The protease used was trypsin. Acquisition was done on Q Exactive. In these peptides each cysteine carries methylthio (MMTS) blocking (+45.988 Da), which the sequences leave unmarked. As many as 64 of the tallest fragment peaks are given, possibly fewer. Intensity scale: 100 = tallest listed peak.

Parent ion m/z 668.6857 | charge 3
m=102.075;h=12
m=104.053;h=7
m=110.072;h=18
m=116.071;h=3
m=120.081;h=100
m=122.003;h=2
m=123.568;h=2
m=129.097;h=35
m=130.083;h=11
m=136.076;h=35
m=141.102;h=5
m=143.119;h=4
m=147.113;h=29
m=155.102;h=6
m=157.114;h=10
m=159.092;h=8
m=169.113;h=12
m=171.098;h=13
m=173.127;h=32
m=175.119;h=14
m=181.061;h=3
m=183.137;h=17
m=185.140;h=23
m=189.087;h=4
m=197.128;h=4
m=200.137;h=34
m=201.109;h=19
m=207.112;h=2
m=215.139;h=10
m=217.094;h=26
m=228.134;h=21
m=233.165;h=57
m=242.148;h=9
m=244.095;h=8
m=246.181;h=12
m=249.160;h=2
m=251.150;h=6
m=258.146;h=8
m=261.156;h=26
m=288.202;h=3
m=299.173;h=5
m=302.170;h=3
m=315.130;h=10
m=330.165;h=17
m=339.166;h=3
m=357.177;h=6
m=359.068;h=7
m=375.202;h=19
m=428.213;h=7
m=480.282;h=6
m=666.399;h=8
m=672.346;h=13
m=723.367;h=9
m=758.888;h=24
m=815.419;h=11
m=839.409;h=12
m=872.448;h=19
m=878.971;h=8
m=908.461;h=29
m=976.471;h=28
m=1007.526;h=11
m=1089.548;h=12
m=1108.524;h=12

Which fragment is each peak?
120.081: imm F | 233.165: a2 | 136.076: imm Y | 200.137: internal NI-CO | 147.113: y1 | 976.471: y8 | 261.156: b2 | 758.888: y13++ | 228.134: internal NI | 872.448: y15++ | 375.202: b3 | 110.072: imm H | 1089.548: y9 | 839.409: y7 | 246.181: y2 | 815.419: y14++ | 315.130: internal ANE | 723.367: y12++ | 428.213: internal IANE | 480.282: y4 | 357.177: internal NEL | 251.150: internal LH | 299.173: internal NIA | 339.166: internal NEL-H2O

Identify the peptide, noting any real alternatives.
LFNIANELLHTEEAYVK
Confidence in the match: high

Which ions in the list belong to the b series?
b2 and b3.

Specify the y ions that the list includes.
y1, y2, y4, y7, y8, y9, y12, y13, y14 and y15.

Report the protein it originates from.
FYVE, RhoGEF and PH domain containing 3 (FGD3, A0A1D5NVP9), residues 369 to 385.

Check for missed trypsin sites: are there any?
There are none.